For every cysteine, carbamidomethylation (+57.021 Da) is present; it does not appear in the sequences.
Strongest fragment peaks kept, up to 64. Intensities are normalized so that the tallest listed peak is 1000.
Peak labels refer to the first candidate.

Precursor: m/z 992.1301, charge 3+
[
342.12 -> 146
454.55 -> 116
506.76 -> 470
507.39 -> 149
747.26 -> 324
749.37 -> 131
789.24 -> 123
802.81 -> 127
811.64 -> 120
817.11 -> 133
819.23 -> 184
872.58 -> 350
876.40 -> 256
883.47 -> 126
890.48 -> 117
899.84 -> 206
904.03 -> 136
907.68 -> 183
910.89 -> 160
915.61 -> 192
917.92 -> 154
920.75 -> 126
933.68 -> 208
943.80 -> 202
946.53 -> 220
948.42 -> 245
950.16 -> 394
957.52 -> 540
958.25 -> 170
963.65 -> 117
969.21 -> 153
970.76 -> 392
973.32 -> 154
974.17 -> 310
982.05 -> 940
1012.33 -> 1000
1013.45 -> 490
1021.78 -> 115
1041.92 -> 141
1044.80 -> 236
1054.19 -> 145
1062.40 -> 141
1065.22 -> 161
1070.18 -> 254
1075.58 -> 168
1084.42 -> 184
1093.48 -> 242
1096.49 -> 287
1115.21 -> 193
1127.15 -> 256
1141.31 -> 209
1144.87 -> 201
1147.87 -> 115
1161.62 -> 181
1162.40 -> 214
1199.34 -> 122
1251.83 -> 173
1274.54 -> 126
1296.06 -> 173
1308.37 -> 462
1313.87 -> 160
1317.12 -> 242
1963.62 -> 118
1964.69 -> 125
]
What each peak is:
| m/z | ion |
|---|---|
| 747.26 | y7 |
| 1012.33 | y10 +PPA |
| 506.76 | y10²⁺ |
| 907.68 | y17²⁺ |
| 1093.48 | y21²⁺ |
| 1317.12 | y25²⁺ |
| 342.12 | b3 +DLI |
| 789.24 | b7 |
| 876.40 | b8 +S |
| 1062.40 | b10 +GE |
| 1161.62 | b11 +V |
| 1274.54 | b12 +L |
| 982.05 | b18²⁺ |
| 1096.49 | y11-NH3 |
| 1084.42 | y21-H2O²⁺ |
| 1070.18 | b20-H2O²⁺ |
| 1021.78 | y19²⁺ or b19-H2O²⁺ |
| 1013.45 | y10 isotope |
Peptide call: DLISSCLSGEVLDDLEDTPPAPEASSEK (very likely, 90%)
Modifications: only the fixed ones | Molecular formula: C124H200N30O52S | Precursor error: +1.2 ppm | Share of listed intensity explained: 39% | Bonds covered: 8 of 27 | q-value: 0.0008 | Measured neutral mass: 2973.368 Da | Order not shown by the fragments: D1-I3, S4-L7, G9-E10, D13-T18, P19-A21, P22-K28

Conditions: The specimen is from Eubacterium limosum. Recorded for this sample: strain: ATCC 8486; genome: CP019962.1; material: cells; treatment: gamma-butyrobetaine as growth substrate; dose: 50 mM; medium: defined anaerobic low salt medium. Enzyme used for proteolysis: trypsin. The instrument in this experiment was Orbitrap Fusion. Fragments were measured at unit resolution, so match them within 0.5 m/z.